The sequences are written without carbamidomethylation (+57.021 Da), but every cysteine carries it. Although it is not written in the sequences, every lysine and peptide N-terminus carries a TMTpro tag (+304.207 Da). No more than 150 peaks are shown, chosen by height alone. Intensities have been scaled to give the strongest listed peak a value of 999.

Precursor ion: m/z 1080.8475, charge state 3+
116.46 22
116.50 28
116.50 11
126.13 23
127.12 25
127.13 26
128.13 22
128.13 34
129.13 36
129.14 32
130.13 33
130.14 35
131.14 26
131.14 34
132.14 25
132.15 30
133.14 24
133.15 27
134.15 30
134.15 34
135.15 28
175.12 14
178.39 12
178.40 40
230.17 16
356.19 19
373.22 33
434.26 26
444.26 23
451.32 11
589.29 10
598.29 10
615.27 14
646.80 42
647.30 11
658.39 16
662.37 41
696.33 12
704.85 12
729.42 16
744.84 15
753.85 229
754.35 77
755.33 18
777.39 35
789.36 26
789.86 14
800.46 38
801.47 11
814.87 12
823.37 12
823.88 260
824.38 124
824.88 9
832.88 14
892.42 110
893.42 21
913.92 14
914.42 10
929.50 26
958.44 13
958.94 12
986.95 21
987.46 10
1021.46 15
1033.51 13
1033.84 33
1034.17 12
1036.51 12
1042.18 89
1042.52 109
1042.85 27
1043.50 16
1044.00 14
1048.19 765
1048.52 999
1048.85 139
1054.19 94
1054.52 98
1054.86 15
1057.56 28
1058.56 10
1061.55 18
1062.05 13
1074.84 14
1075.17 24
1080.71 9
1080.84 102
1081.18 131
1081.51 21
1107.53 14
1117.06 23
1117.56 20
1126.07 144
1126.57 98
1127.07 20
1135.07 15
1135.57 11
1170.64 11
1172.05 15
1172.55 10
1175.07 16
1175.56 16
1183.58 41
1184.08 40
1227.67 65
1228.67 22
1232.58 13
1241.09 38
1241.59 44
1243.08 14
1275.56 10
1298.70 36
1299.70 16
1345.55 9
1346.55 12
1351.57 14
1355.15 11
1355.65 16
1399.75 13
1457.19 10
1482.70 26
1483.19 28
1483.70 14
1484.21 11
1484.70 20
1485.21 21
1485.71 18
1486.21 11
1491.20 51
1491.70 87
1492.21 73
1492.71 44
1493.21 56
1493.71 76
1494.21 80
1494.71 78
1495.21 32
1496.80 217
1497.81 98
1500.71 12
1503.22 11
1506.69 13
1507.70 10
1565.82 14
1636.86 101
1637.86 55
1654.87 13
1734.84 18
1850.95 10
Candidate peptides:
1. ELDDDERDVDAS[Phospho]PTAGLQEAATLAPTR | high
Mods: phosphorylation on S12; Intensity explained: 77%; Cleavages seen: 23 of 26; Protein match: Piezo-type mechanosensitive ion channel component 1 (PIEZO1, Q92508); Organism: Homo sapiens; Measured neutral mass: 3239.521 Da
Matched peaks:
| m/z | ion |
|---|---|
| 126.13 | reporter |
| 127.12 | reporter |
| 127.13 | reporter |
| 128.13 | reporter |
| 128.13 | reporter |
| 129.13 | reporter |
| 129.14 | reporter |
| 130.13 | reporter |
| 130.14 | reporter |
| 131.14 | reporter |
| 131.14 | reporter |
| 132.14 | reporter |
| 132.15 | reporter |
| 133.14 | reporter |
| 133.15 | reporter |
| 134.15 | reporter |
| 134.15 | reporter |
| 135.15 | reporter |
| 175.12 | y1 |
| 356.19 | y3-NH3 |
| 373.22 | y3 |
| 434.26 | b1 |
| 444.26 | y4 |
| 589.29 | b7^2+ |
| 646.80 | b8^2+ |
| 647.30 | b8^2+ isotope |
| 658.39 | y6 |
| 662.37 | b3 |
| 696.33 | b9^2+ |
| 729.42 | y7 |
| 744.84 | b10-H2O^2+ |
| 753.85 | b10^2+ |
| 754.35 | b10^2+ isotope |
| 777.39 | b4 |
| 789.36 | b11^2+ |
| 789.86 | b11^2+ isotope |
| 800.46 | y8 |
| 801.47 | y8 isotope |
| 823.88 | b12-H3PO4^2+ |
| 824.38 | b12-H3PO4^2+ isotope |
| 824.88 | b12-H3PO4^2+ 2nd isotope |
| 892.42 | b5 |
| 893.42 | b5 isotope |
| 929.50 | y9 |
| 958.44 | b15-H3PO4^2+ |
| 958.94 | b15-H3PO4^2+ isotope |
| 986.95 | b16-H3PO4^2+ |
| 987.46 | b16-H3PO4^2+ isotope |
| 1021.46 | b6 |
| 1043.50 | b17-H3PO4^2+ |
| 1044.00 | b17-H3PO4^2+ isotope |
| 1048.19 | parent-H3PO4^3+ |
| 1048.52 | parent-H3PO4^3+ isotope |
| 1048.85 | parent-H3PO4^3+ 2nd isotope |
| 1057.56 | y10 |
| 1058.56 | y10 isotope |
| 1061.55 | y21-H3PO4^2+ |
| 1062.05 | y21-H3PO4^2+ isotope |
| 1074.84 | parent-H2O^3+ |
| 1075.17 | parent-H2O^3+ isotope |
| 1080.84 | parent^3+ |
| 1081.18 | parent^3+ isotope |
| 1081.51 | parent^3+ 2nd isotope |
| 1107.53 | b18-H3PO4^2+ |
| 1126.07 | y22-H3PO4^2+ |
| 1126.57 | y22-H3PO4^2+ isotope |
| 1127.07 | y22-H3PO4^2+ 2nd isotope |
| 1170.64 | y11 |
| 1172.05 | b19-H3PO4^2+ |
| 1172.55 | b19-H3PO4^2+ isotope |
| 1175.07 | y22^2+ |
| 1175.56 | y22^2+ isotope |
| 1183.58 | y23-H3PO4^2+ |
| 1184.08 | y23-H3PO4^2+ isotope |
| 1227.67 | y12 |
| 1228.67 | y12 isotope |
| 1232.58 | y23^2+ |
| 1241.09 | y24-H3PO4^2+ |
| 1241.59 | y24-H3PO4^2+ isotope |
| 1243.08 | b21-H3PO4^2+ |
| 1275.56 | b8-NH3 |
| 1298.70 | y13 |
| 1299.70 | y13 isotope |
| 1355.15 | y26-H3PO4^2+ |
| 1355.65 | y26-H3PO4^2+ isotope |
| 1399.75 | y14 |
| 1496.80 | y15 |
| 1497.81 | y15 isotope |
| 1506.69 | b10 |
| 1507.70 | b10 isotope |
| 1565.82 | y16-H3PO4 |
| 1636.86 | y17-H3PO4 |
| 1637.86 | y17-H3PO4 isotope |
| 1734.84 | y17 |
| 1850.95 | y19-H3PO4 |

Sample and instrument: Organism of origin: Homo sapiens. Sample details: extract: phosphopeptide enrichment (Fe-NTA). Proteolysis was carried out with trypsin. Note that the data were acquired on Orbitrap Fusion Lumos with HCD fragmentation.